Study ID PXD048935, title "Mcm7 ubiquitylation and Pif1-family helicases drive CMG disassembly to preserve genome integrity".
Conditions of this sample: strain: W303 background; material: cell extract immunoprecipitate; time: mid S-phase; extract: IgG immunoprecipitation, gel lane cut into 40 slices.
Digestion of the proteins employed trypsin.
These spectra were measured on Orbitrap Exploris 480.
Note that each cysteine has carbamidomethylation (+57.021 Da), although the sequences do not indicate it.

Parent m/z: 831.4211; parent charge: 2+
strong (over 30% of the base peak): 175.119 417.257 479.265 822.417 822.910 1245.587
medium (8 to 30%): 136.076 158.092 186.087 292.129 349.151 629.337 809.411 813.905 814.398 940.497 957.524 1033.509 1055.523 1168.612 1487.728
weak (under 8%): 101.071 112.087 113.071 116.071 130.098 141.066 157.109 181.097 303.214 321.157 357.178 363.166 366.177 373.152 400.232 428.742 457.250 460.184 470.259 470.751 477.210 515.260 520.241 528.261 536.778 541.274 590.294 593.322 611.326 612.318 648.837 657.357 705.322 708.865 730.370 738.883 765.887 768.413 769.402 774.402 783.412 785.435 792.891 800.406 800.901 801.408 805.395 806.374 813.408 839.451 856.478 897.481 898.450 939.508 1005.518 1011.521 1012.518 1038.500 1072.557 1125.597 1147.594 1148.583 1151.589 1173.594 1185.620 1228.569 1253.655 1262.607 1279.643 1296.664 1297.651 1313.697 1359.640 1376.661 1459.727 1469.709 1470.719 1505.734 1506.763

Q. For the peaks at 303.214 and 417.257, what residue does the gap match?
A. Observed 114.043, residue mass 114.043, matched to asparagine (N).

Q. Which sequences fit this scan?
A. {"NAYQLDTARPDNKR": 0.99}

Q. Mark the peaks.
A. {"101.071": "immonium Q", "112.087": "immonium R-NH3", "136.076": "immonium Y", "157.109": "y1-H2O", "158.092": "a2", "175.119": "y1", "186.087": "b2", "292.129": "int(YQ)", "303.214": "y2", "321.157": "a3", "349.151": "b3", "357.178": "int(QLD)", "363.166": "int(AYQ)", "400.232": "y3-NH3", "417.257": "y3", "428.742": "y7 2+", "460.184": "b4-NH3", "470.259": "y8-H2O 2+", "470.751": "y8-NH3 2+", "477.210": "b4", "479.265": "y8 2+", "515.260": "y4-NH3", "520.241": "int(YQLD)", "528.261": "y9-NH3 2+", "536.778": "y9 2+", "590.294": "b5", "593.322": "y10 2+", "611.326": "y5-H2O", "629.337": "y5", "648.837": "y11-NH3 2+", "657.357": "y11 2+", "705.322": "b6", "730.370": "y12-NH3 2+", "738.883": "y12 2+", "765.887": "y13-NH3 2+", "768.413": "y6-NH3", "774.402": "y13 2+", "785.435": "y6", "806.374": "b7", "822.417": "p-H2O 2+", "822.910": "p-NH3 2+", "839.451": "y7-NH3", "856.478": "y7", "939.508": "y8-H2O", "940.497": "y8-NH3", "957.524": "y8", "1005.518": "a9", "1033.509": "b9", "1055.523": "y9-NH3", "1072.557": "y9", "1168.612": "y10-NH3", "1228.569": "b11-NH3", "1245.587": "b11", "1296.664": "y11-NH3", "1313.697": "y11", "1359.640": "b12", "1459.727": "y12-NH3", "1469.709": "b13-H2O", "1470.719": "b13-H2O 13C", "1487.728": "b13"}

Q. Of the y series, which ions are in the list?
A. y1, y2, y3, y5, y6, y7, y8, y9, y10, y11, y12 and y13.

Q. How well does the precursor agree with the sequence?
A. Expected m/z 831.4213; deviation -0.3 ppm.

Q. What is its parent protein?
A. Protein DIA2 (DIA2, Q08496), residues 58 to 71.